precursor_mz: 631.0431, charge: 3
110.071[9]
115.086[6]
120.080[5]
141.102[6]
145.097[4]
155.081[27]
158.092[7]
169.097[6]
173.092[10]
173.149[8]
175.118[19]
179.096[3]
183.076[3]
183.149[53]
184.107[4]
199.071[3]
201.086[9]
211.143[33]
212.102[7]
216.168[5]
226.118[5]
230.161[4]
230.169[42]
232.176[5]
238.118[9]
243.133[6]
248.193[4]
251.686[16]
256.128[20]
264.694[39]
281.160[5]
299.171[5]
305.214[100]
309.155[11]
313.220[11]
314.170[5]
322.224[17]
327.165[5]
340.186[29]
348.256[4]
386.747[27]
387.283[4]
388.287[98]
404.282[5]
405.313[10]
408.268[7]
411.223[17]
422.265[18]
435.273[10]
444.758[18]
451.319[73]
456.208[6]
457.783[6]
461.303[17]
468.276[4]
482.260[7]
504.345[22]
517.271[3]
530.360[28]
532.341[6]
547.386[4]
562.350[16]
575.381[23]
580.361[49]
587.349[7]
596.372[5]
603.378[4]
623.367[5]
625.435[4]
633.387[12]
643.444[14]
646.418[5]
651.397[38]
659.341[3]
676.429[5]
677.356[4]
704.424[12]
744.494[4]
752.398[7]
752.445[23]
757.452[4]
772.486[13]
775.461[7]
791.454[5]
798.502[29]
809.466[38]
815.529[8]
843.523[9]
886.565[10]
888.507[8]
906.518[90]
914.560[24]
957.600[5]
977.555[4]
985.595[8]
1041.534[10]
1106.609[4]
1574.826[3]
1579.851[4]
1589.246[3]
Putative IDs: {"K(tmtpro)PLEAAAPGTAEK(tmtpro)": "98%"}
Modifications: a TMTpro tag on K1 and a TMTpro tag on K13
Backbone bonds with an ion: 11 of 12
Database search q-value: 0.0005
Taxon: Mus musculus
Residues the ladder does not order: K1-P2
Identified fragments: 451.319 -> y(1)+, 580.361 -> y(2)+, 651.397 -> y(3)+, 752.445 -> y(4)+, 809.466 -> y(5)+, 906.518 -> y(6)+, 977.555 -> y(7)+, 530.360 -> b(2)+, 643.444 -> b(3)+, 322.224 -> b(3)++, 772.486 -> b(4)+, 386.747 -> b(4)++, 843.523 -> b(5)+, 422.265 -> b(5)++, 914.560 -> b(6)+, 457.783 -> b(6)++, 985.595 -> b(7)+, 562.350 -> y(2)-H2O+, 633.387 -> y(3)-H2O+, 791.454 -> y(5)-H2O+, 888.507 -> y(6)-H2O+, 444.758 -> y(6)-H2O++, 625.435 -> b(3)-H2O+, 313.220 -> b(3)-H2O++, 405.313 -> a(1)+, 744.494 -> a(4)+, 815.529 -> a(5)+, 886.565 -> a(6)+, 957.600 -> a(7)+, 226.118 -> internal APG, 238.118 -> internal PGT-H2O, 256.128 -> internal PGT, 314.170 -> internal LEA, 327.165 -> internal APGT, 340.186 -> internal PLE, 411.223 -> internal PLEA, 456.208 -> internal PGTAE, 482.260 -> internal PLEAA, 305.214 -> whole tag

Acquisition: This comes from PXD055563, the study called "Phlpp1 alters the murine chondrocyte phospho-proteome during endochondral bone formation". Sample organism: Mus musculus. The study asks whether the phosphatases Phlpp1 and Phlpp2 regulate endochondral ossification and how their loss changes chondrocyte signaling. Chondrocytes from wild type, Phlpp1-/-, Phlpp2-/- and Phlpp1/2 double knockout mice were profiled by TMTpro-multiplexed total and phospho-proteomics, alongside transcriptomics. Conditions of this sample: material: chondrocytes; extract: total protein (unenriched); fraction: 12. Proteins were cut into peptides with trypsin. Source instrument: Orbitrap Fusion Lumos.